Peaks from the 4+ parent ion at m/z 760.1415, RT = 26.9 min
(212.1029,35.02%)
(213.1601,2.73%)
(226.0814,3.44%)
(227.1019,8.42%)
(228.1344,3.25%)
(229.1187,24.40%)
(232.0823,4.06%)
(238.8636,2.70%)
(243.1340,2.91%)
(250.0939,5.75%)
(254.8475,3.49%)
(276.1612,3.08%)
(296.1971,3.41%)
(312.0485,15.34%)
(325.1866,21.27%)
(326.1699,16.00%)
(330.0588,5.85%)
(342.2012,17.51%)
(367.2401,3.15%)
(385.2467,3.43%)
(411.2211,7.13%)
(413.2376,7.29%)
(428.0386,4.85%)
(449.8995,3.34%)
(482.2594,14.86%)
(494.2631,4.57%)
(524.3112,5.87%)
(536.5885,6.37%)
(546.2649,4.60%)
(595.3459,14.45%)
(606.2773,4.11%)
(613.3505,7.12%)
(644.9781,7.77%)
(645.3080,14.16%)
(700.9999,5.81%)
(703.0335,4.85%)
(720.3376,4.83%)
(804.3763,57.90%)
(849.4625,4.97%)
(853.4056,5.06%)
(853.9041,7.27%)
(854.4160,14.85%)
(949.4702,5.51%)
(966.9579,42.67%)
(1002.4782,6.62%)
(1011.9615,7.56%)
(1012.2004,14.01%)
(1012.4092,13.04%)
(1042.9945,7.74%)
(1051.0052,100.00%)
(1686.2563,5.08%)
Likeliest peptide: DLLASLPNIPAPEVPAGEDEHGNLEQRR [high]
Formula: C130H209N39O45; Share of listed intensity explained: 72%; Cleavages seen: 10 of 27; Source protein: Serine--tRNA ligase (serS, B8GX53); Residues: 100-127; Measured neutral mass: 3036.537 Da; Order taken from the database: D1-L2, S5-L6, P7-I9, P12-E13, P15-A16, G17-R28
What each peak is: 212.1029 is internal PN | 227.1019 is internal PE | 228.1344 is internal NI | 229.1187 is b2+ | 243.1340 is internal LE | 325.1866 is internal LPN | 326.1699 is internal PEV | 342.2012 is b3+ | 413.2376 is b4+ | 482.2594 is b5-H2O+ | 494.2631 is internal PAPEV | 536.5885 is y14+++ | 595.3459 is b6-H2O+ | 613.3505 is b6+ | 644.9781 is y17+++ | 645.3080 is y17+++ isotope | 700.9999 is y19+++ | 720.3376 is y12++ | 804.3763 is y14++ | 853.9041 is y15++ | 966.9579 is y17++ | 1002.4782 is y18++ | 1051.0052 is y19++

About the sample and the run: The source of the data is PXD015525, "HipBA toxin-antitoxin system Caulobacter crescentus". The sample derives from Caulobacter vibrioides NA1000. Conditions of this sample: strain: NA1000; material: cells; genotype: wild type; time: exponential phase; medium: PYE; extract: SCX fraction, IMAC phosphopeptide enrichment. The peptides come from proteins digested with trypsin. Instrument: Q Exactive; fragmentation: HCD.